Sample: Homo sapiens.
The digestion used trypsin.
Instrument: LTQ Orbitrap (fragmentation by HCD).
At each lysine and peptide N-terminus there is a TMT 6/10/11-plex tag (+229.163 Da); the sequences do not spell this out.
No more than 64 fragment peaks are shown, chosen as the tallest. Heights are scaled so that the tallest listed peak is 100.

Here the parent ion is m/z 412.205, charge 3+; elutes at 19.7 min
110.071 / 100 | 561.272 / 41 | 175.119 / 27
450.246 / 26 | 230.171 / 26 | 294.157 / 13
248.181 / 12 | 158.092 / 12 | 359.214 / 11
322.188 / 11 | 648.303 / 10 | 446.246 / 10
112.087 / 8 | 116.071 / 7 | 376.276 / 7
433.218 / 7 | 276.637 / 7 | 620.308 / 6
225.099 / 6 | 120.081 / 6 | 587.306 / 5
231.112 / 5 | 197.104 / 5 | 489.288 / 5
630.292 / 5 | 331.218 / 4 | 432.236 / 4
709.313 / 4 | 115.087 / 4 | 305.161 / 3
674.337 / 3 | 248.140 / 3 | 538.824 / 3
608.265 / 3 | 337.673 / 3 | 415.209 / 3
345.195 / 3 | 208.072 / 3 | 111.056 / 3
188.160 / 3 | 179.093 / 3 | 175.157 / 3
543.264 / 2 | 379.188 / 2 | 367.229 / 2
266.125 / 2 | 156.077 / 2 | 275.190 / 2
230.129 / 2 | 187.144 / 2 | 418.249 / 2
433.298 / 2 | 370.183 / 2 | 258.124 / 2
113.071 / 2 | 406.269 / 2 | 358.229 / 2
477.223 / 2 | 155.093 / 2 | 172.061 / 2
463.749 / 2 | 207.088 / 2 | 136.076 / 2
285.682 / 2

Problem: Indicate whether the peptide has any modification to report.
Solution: No, nothing to report.

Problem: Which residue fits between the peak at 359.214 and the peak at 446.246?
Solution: For a gap of 87.032, the match is serine (S), with residue mass 87.032.

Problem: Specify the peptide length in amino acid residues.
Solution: Residue count: 8.

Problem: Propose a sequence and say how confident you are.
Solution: ESDSHQFR (prob. 99%)

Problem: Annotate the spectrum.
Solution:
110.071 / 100 [Imm-H] | 561.272 / 41 [b3] | 175.119 / 27 [y1]
450.246 / 26 [y3] | 230.171 / 26 [tag ion] | 294.157 / 13 [y4^2]
248.181 / 12 [none] | 158.092 / 12 [y1-NH3] | 359.214 / 11 [b1]
322.188 / 11 [y2] | 648.303 / 10 [b4] | 446.246 / 10 [b2]
112.087 / 8 [Imm-R-NH3] | 116.071 / 7 [none] | 376.276 / 7 [none]
433.218 / 7 [y3-NH3] | 276.637 / 7 [none] | 620.308 / 6 [a4]
225.099 / 6 [int SH] | 120.081 / 6 [Imm-F] | 587.306 / 5 [y4]
231.112 / 5 [none] | 197.104 / 5 [int SH-CO] | 489.288 / 5 [none]
630.292 / 5 [b4-H2O] | 331.218 / 4 [a1] | 432.236 / 4 [y3-H2O]
709.313 / 4 [none] | 115.087 / 4 [none] | 305.161 / 3 [y2-NH3]
674.337 / 3 [y5] | 248.140 / 3 [none] | 538.824 / 3 [none]
608.265 / 3 [none] | 337.673 / 3 [y5^2] | 415.209 / 3 [none]
345.195 / 3 [none] | 208.072 / 3 [none] | 111.056 / 3 [none]
188.160 / 3 [none] | 179.093 / 3 [none] | 175.157 / 3 [none]
543.264 / 2 [b3-H2O] | 379.188 / 2 [none] | 367.229 / 2 [none]
266.125 / 2 [int HQ] | 156.077 / 2 [none] | 275.190 / 2 [none]
230.129 / 2 [none] | 187.144 / 2 [none] | 418.249 / 2 [a2]
433.298 / 2 [none] | 370.183 / 2 [none] | 258.124 / 2 [none]
113.071 / 2 [none] | 406.269 / 2 [none] | 358.229 / 2 [none]
477.223 / 2 [none] | 155.093 / 2 [none] | 172.061 / 2 [none]
463.749 / 2 [none] | 207.088 / 2 [int SH-H2O] | 136.076 / 2 [none]
285.682 / 2 [none]

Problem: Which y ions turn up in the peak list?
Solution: y1, y2, y3, y4 and y5.

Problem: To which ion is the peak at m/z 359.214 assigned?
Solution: The m/z 359.214 peak is b1, meaning the first residue (E), charge 1+.

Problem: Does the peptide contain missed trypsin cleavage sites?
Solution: It has none.

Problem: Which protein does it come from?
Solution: Chaperone Ric-8B (RIC8B, Q9NVN3), residues 247 to 254.